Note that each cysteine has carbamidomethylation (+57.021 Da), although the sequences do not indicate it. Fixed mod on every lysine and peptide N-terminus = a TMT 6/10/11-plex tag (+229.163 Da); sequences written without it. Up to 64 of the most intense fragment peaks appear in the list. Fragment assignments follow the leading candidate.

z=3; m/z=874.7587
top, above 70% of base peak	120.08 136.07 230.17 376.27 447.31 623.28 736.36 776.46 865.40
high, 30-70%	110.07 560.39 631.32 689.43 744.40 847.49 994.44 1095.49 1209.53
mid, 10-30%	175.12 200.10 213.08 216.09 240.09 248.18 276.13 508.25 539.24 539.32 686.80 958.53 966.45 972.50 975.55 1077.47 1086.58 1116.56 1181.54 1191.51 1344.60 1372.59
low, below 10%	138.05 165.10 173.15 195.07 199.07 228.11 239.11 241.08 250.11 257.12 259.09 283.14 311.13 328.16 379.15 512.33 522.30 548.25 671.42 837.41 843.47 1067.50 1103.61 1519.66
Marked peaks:
* 376.27 = y1+ +K
* 447.31 = y2+ +A
* 560.39 = y3+ +L
* 689.43 = y4+ +E
* 776.46 = y5+ +S
* 847.49 = y6+ +A
* 975.55 = y7+ +Q
* 1103.61 = y8+ +Q
* 508.25 = b2+ +YD
* 623.28 = b3+ +D
* 736.36 = b4+ +I
* 865.40 = b5+ +E
* 994.44 = b6+ +E
* 1095.49 = b7+ +T
* 1209.53 = b8+ +N
* 1372.59 = b9+ +Y
* 1519.66 = b10+ +F
* 671.42 = y4-H2O+
* 958.53 = y7-NH3+
* 1086.58 = y8-NH3+
* 1077.47 = b7-H2O+
* 1191.51 = b8-H2O+
* 837.41 = a5+
* 966.45 = a6+
* 1067.50 = a7+
* 1181.54 = a8+
* 1344.60 = a9+
* 200.10 = internal-QA
* 216.09 = internal-TN
* 241.08 = internal-EE-H2O
* 257.12 = internal-QQ
* 259.09 = internal-EE
* 276.13 = internal-FQ
* 328.16 = internal-QQA
* 379.15 = internal-TNY
* 120.08 = immonium F
* 136.07 = immonium Y
* 230.17 = cleaved tag
Putative IDs:
- YDDIEETNYFQQASELAK: secure, 99%
Modifications: only the fixed ones
Elemental formula: C111[13C]8H178N24[15N]2O40
Calculated monoisotopic mass: 2621.2903 Da
Precursor error: -13.7 ppm
Bond coverage: 16 of 17
Source protein: NADH-ubiquinone oxidoreductase 75 kDa subunit, mitochondrial (Ndufs1, Q91VD9)
Neutral mass: 2621.254 Da

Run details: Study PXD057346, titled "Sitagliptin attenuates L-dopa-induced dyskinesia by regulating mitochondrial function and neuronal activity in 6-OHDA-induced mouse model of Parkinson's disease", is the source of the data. This one is from Mus musculus. Proteolysis: trypsin. Spectra from Orbitrap Exploris 240, fragmentation method HCD.